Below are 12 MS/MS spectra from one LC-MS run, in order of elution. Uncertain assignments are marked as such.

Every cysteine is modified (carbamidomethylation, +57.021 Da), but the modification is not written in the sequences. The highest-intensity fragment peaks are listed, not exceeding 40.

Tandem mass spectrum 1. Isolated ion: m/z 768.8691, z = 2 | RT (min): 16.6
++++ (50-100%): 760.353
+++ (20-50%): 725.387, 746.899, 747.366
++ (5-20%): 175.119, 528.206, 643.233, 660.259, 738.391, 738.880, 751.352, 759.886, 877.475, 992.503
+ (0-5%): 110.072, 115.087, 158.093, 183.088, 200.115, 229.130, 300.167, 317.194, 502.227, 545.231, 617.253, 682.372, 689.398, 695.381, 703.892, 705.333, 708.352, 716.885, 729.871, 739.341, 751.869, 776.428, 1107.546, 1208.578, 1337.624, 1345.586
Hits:
#1 [Carbamyl]-RETDDTSSATLAAR (90%)
Elemental formula: C59H101N21O27; Backbone bonds with an ion: 8 of 13; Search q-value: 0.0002; Measured neutral mass: 1535.724 Da
Fragment matches: 175.119 [y1+], 317.194 [y3+], 689.398 [y7+], 776.428 [y8+], 877.475 [y9+], 992.503 [y10+], 1208.578 [y12+], 1337.624 [y13+], 200.115 [b1+], 545.231 [b4+], 660.259 [b5+], 158.093 [y1-NH3+], 229.130 [y2-NH3+], 300.167 [y3-NH3+], 528.206 [b4-NH3+], 643.233 [b5-NH3+], 1345.586 [b13-NH3+], 760.353 [precursor-NH3++]

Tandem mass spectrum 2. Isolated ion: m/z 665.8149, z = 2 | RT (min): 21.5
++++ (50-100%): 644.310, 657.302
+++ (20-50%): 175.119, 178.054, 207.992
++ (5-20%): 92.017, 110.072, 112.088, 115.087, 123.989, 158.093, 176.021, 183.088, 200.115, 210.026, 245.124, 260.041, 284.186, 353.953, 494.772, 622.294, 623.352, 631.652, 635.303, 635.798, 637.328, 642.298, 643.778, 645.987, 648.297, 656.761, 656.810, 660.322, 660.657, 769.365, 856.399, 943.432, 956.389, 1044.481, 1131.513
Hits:
#1 [Carbamyl]-RSTSSFSCLSR (85%)
Elemental formula: C52H87N19O20S; Backbone bonds with an ion: 8 of 10; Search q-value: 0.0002; Measured neutral mass: 1329.615 Da
Fragment matches: 175.119 [y1+], 622.294 [y5+], 769.365 [y6+], 856.399 [y7+], 943.432 [y8+], 1044.481 [y9+], 1131.513 [y10+], 200.115 [b1+], 956.389 [b8+], 158.093 [y1-NH3+], 245.124 [y2-NH3+], 656.810 [precursor-H2O++], 657.302 [precursor-NH3++], 112.088 [immonium R-NH3]

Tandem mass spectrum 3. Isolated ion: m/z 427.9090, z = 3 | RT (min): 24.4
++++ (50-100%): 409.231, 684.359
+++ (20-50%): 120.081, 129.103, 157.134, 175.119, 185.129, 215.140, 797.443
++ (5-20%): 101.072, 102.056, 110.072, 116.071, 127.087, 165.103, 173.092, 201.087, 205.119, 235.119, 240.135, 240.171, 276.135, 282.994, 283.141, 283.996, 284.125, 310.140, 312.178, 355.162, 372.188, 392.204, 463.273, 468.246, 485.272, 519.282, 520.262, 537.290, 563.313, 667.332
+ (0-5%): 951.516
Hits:
#1 [Carbamyl]-LAEKIFQPHR (80%)
#2 LAEK[Carbamyl]IFQPHR (10%)
Same sequence; the site is what is uncertain.
Measured neutral mass: 1280.705 Da
Fragment matches for the leading candidate: 175.119 [y1+], 312.178 [y2+], 409.231 [y3+], 205.119 [y3++], 537.290 [y4+], 684.359 [y5+], 797.443 [y6+], 463.273 [y7++], 563.313 [y9++], 485.272 [b4+], 392.204 [y3-NH3+], 520.262 [y4-NH3+], 667.332 [y5-NH3+], 519.282 [y8-NH3++], 468.246 [b4-NH3+], 129.103 [a1+], 173.092 [int(AE-CO)], 201.087 [int(AE)], 235.119 [int(PH)], 276.135 [int(FQ)], 101.072 [immonium Q], 102.056 [immonium E], 110.072 [immonium H], 120.081 [immonium F]

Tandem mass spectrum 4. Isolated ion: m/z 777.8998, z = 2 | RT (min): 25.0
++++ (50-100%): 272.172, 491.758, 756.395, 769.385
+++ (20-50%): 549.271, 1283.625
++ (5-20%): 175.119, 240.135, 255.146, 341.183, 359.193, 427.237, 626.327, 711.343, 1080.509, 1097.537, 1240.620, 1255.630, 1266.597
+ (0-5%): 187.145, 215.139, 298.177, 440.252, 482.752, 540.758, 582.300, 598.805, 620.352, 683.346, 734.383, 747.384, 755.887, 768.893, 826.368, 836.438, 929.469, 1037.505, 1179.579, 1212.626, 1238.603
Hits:
#1 TLTVNE[Carboxy]ARPQEPR (35%)
Measured neutral mass: 1553.785 Da
Fragment matches: 175.119 [y1+], 272.172 [y2+], 626.327 [y5+], 427.237 [y7++], 215.139 [b2+], 929.469 [b8+], 1283.625 [b11+], 255.146 [y2-NH3+], 836.438 [y7-NH3+], 298.177 [b3-H2O+], 1266.597 [b11-NH3+], 187.145 [a2+], 1255.630 [a11+], 768.893 [precursor-H2O++], 769.385 [precursor-NH3++]

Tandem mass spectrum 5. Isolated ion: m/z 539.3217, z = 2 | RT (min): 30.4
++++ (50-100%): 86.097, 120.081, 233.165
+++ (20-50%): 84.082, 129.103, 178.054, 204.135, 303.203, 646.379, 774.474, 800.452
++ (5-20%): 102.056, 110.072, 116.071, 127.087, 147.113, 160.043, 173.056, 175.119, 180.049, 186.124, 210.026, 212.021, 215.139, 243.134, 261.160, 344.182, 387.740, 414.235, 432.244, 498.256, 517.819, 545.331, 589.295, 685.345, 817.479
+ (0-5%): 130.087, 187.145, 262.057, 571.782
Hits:
#1 FIK[Carbamyl]TIEVGK (90%)
Elemental formula: C50H84N12O14; Backbone bonds with an ion: 7 of 8; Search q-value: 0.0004; Measured neutral mass: 1076.629 Da
Fragment matches: 147.113 [y1+], 204.135 [y2+], 303.203 [y3+], 432.244 [y4+], 545.331 [y5+], 646.379 [y6+], 817.479 [y7+], 261.160 [b2+], 129.103 [y1-H2O+], 130.087 [y1-NH3+], 186.124 [y2-H2O+], 414.235 [y4-H2O+], 800.452 [y7-NH3+], 233.165 [a2+], 187.145 [int(TI-CO)], 215.139 [int(TI)], 243.134 [int(IE)], 344.182 [int(TIE)], 84.082 [immonium K-NH3], 86.097 [immonium L/I], 102.056 [immonium E], 120.081 [immonium F]

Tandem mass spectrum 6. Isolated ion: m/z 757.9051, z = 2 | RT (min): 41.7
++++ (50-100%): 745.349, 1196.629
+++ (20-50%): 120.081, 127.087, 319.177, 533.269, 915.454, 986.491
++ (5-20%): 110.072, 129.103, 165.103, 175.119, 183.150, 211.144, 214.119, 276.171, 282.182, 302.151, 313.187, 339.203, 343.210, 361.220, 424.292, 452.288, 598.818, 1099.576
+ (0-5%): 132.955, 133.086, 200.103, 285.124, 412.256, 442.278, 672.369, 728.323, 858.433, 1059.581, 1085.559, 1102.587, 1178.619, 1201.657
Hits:
#1 FK[Carbamyl]PLAGIPDGDSVR (70%)
#2 [Carbamyl]-FKPLAGIPDGDSVR (20%)
Same sequence; the site is what is uncertain.
Measured neutral mass: 1513.796 Da
Fragment matches for the leading candidate: 175.119 [y1+], 361.220 [y3+], 533.269 [y5+], 745.349 [y7+], 858.433 [y8+], 915.454 [y9+], 986.491 [y10+], 1099.576 [y11+], 1196.629 [y12+], 598.818 [y12++], 319.177 [b2+], 343.210 [y3-H2O+], 728.323 [y7-NH3+], 1178.619 [y12-H2O+], 302.151 [b2-NH3+], 183.150 [int(PL-CO)], 211.144 [int(PL)], 282.182 [int(PLA)], 339.203 [int(PLAG)], 452.288 [int(PLAGI)], 120.081 [immonium F]

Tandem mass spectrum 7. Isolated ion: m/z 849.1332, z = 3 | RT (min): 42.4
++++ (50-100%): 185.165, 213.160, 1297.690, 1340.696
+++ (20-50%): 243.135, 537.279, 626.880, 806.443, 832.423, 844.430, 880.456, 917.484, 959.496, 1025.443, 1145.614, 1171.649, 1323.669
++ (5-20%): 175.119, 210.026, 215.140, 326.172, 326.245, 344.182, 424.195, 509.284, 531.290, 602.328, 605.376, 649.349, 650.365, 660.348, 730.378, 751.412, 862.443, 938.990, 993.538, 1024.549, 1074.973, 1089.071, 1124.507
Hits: no reliable match
Measured neutral mass: 2544.378 Da

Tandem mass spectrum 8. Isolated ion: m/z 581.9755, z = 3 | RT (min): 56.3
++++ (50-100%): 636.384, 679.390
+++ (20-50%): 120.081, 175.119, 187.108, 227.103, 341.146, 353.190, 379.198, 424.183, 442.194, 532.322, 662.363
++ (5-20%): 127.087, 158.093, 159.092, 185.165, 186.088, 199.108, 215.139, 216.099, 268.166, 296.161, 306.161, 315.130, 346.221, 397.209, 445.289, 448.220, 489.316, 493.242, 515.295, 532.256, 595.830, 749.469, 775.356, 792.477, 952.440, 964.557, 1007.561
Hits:
#1 VLASLGLSPEGWPEMR selected as M+2 (75%)
Measured neutral mass: 1742.905 Da (M+2 peak)
Fragment matches: 175.119 [y1+], 306.161 [y2+], 532.256 [y4+], 775.356 [y6+], 158.093 [y1-NH3+], 185.165 [a2+], 159.092 [immonium W]

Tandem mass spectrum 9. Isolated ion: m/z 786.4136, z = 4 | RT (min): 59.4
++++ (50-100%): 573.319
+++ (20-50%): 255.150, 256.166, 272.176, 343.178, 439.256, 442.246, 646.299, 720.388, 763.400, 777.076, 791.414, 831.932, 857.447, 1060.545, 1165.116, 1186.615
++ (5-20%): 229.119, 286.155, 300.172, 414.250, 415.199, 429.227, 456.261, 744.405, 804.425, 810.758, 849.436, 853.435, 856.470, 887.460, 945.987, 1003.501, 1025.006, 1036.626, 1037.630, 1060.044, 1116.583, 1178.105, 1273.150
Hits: unidentified
Measured neutral mass: 3141.625 Da

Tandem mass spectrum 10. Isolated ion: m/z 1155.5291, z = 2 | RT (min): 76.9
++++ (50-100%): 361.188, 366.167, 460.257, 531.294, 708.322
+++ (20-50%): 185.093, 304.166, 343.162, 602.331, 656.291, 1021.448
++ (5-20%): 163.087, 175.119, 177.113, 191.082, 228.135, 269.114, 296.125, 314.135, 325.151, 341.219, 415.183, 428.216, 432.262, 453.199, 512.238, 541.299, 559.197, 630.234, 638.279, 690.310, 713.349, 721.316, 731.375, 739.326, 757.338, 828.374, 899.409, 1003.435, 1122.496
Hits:
#1 [Carbamyl]-FIGVAAEGDDAVTPSEPTGSPSY (90%)
Elemental formula: C100H148N24O39; Backbone bonds with an ion: 13 of 22; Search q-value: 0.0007; Measured neutral mass: 2309.044 Da
Fragment matches: 269.114 [y2+], 366.167 [y3+], 453.199 [y4+], 708.322 [y7+], 1021.448 [y10+], 1122.496 [y11+], 191.082 [b1+], 304.166 [b2+], 361.188 [b3+], 460.257 [b4+], 531.294 [b5+], 602.331 [b6+], 731.375 [b7+], 690.310 [y7-H2O+], 1003.435 [y10-H2O+], 163.087 [a1+], 432.262 [a4+], 185.093 [int(PS)], 228.135 [int(GVA)], 296.125 [int(PSE-H2O)], 314.135 [int(PSE)], 341.219 [int(IGVA)], 343.162 [int(PTGS)], 415.183 [int(TPSE)], 512.238 [int(PSEPT)]

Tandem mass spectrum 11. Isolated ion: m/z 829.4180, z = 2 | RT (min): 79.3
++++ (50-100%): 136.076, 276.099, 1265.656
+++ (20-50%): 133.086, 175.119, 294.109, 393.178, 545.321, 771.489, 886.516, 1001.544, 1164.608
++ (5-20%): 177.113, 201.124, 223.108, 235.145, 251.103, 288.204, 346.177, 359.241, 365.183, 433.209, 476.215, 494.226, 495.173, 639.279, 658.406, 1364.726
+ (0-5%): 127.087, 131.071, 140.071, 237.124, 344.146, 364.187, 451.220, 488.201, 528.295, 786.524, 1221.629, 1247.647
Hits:
#1 [Carbamyl]-SYVTYDDIIWALR (90%)
Elemental formula: C77H112N18O23; Backbone bonds with an ion: 11 of 12; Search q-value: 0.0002; Measured neutral mass: 1656.821 Da
Fragment matches: 175.119 [y1+], 288.204 [y2+], 359.241 [y3+], 545.321 [y4+], 658.406 [y5+], 771.489 [y6+], 886.516 [y7+], 1001.544 [y8+], 1164.608 [y9+], 1265.656 [y10+], 1364.726 [y11+], 294.109 [b2+], 393.178 [b3+], 494.226 [b4+], 528.295 [y4-NH3+], 1247.647 [y10-H2O+], 276.099 [b2-H2O+], 476.215 [b4-H2O+], 639.279 [b5-H2O+], 365.183 [a3+], 201.124 [int(VT)], 344.146 [int(DDI)], 346.177 [int(YVT-H2O)], 364.187 [int(YVT)], 495.173 [int(TYDD)], 136.076 [immonium Y]

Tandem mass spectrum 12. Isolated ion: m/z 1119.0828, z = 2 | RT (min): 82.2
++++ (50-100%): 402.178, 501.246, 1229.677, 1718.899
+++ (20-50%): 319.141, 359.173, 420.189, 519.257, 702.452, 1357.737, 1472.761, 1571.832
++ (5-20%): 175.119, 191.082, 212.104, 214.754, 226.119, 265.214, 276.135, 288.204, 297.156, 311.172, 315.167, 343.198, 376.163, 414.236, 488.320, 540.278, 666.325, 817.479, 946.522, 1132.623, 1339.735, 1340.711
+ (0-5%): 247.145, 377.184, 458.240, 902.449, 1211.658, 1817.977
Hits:
#1 [Carbamyl]-FQTVFVDQPSVEDTISILR (90%)
Elemental formula: C100H157N25O33; Backbone bonds with an ion: 15 of 18; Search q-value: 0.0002; Measured neutral mass: 2236.151 Da
Fragment matches: 175.119 [y1+], 288.204 [y2+], 488.320 [y4+], 702.452 [y6+], 817.479 [y7+], 946.522 [y8+], 1132.623 [y10+], 1229.677 [y11+], 1357.737 [y12+], 1472.761 [y13+], 1571.832 [y14+], 1718.899 [y15+], 1817.977 [y16+], 191.082 [b1+], 319.141 [b2+], 420.189 [b3+], 519.257 [b4+], 666.325 [b5+], 1211.658 [y11-H2O+], 1339.735 [y12-H2O+], 1340.711 [y12-NH3+], 402.178 [b3-H2O+], 501.246 [b4-H2O+], 226.119 [int(QP)], 247.145 [int(VF)]

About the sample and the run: Sample source (organism): Candidatus Nitrospira inopinata. The protease here was trypsin. Fragmentation: HCD; instrument: Q Exactive HF.